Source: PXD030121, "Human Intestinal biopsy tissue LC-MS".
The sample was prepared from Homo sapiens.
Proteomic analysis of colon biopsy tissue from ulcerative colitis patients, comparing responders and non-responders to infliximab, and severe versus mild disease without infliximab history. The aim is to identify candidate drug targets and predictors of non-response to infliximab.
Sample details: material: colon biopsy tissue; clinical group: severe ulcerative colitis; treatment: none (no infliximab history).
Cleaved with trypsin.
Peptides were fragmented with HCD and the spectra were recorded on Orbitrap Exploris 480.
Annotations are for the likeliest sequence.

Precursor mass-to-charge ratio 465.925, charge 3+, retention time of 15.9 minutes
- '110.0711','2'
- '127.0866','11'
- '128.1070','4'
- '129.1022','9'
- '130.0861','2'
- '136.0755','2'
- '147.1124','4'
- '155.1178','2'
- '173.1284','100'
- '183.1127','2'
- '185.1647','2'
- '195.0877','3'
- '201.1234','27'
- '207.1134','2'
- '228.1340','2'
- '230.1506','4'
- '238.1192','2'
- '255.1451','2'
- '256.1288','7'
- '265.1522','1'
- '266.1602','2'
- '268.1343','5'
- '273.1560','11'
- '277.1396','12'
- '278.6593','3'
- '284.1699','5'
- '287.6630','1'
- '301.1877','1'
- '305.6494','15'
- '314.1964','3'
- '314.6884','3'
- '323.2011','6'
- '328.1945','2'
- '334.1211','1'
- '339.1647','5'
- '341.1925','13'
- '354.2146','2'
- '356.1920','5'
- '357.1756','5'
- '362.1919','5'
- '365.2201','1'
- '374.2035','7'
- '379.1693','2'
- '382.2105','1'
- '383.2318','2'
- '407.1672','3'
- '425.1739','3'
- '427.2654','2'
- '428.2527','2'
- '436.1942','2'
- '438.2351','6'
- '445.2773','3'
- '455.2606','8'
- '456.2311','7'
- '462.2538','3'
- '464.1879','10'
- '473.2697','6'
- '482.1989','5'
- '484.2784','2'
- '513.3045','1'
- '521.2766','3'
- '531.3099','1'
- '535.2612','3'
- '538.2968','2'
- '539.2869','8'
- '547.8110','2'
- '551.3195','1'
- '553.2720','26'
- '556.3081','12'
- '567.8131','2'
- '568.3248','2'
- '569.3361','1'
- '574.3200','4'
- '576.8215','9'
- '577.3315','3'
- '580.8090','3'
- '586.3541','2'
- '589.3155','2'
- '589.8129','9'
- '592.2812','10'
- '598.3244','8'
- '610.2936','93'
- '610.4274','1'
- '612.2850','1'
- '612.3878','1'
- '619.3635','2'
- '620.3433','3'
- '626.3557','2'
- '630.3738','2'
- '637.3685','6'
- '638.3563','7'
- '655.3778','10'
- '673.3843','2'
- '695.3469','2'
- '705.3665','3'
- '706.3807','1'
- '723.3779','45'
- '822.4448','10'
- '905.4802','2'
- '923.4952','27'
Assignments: 147.1124: y1 | 284.1699: y2 | 341.1925: y3 | 553.2720: y5 | 277.1396: y5²⁺ | 610.2936: y6 | 305.6494: y6²⁺ | 723.3779: y7 | 362.1919: y7²⁺ | 822.4448: y8 | 923.4952: y9 | 462.2538: y9²⁺ | 598.3244: y11²⁺ | 201.1234: b2 | 473.2697: b4 | 574.3200: b5 | 287.6630: b5²⁺ | 673.3843: b6 | 129.1022: y1-H2O | 130.0861: y1-NH3 | 266.1602: y2-H2O | 535.2612: y5-H2O | 268.1343: y5-H2O²⁺ | 592.2812: y6-H2O | 705.3665: y7-H2O | 905.4802: y9-H2O | 539.2869: y10-NH3²⁺ | 589.3155: y11-H2O²⁺ | 589.8129: y11-NH3²⁺ | 183.1127: b2-H2O | 455.2606: b4-H2O | 228.1340: b4-H2O²⁺ | 556.3081: b5-H2O | 278.6593: b5-H2O²⁺ | 655.3778: b6-H2O | 328.1945: b6-H2O²⁺ | 173.1284: a2 | 445.2773: a4 | 195.0877: internal GH | 255.1451: internal TK[Carbamyl]-H2O | 273.1560: internal TK[Carbamyl] | 356.1920: internal TK[Carbamyl]T-H2O | 374.2035: internal TK[Carbamyl]T | 407.1672: internal PDGH | 110.0711: Imm-H
Peptide: TVTK[Carbamyl]TVIGPDGHK - strong
Mods: carbamylation on K4
Calculated monoisotopic mass: 1394.7518 Da
Explained intensity: 76%
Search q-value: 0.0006
Precursor neutral mass: 1394.753 Da